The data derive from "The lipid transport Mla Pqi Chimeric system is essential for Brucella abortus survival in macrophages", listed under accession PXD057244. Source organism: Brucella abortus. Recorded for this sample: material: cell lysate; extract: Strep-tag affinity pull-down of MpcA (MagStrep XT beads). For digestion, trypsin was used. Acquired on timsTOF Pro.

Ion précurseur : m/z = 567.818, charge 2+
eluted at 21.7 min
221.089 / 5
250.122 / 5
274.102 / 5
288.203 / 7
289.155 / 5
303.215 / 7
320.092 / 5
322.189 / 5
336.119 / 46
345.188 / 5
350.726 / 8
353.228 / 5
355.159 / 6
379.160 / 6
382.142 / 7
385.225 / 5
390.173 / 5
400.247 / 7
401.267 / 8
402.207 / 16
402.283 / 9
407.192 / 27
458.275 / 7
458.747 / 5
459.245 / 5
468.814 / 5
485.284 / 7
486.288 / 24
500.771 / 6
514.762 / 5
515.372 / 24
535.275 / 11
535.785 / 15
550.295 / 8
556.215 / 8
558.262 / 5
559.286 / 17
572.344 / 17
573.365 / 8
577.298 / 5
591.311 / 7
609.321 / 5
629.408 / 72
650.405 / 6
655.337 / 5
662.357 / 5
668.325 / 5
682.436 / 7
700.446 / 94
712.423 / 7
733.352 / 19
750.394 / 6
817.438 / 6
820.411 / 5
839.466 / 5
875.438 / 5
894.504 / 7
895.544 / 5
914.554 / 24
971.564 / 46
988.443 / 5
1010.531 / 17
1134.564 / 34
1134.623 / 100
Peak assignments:
* 221.09 = b2
* 303.22 = y2
* 336.12 = b3
* 350.73 = y6++
* 402.28 = y3
* 486.29 = y9++
* 515.37 = y4
* 629.41 = y5
* 700.45 = y6
* 733.35 = b7
* 914.55 = y8
* 971.56 = y9
* 1134.62 = p
Match: YGDVANLVRK [0.99]
Theoretical neutral mass: 1133.6193 Da; Matched intensity: 54%; Protein: Dps family protein (BruAb1_2123, Q57AB5); Location: 117-126; Taxon: Brucella abortus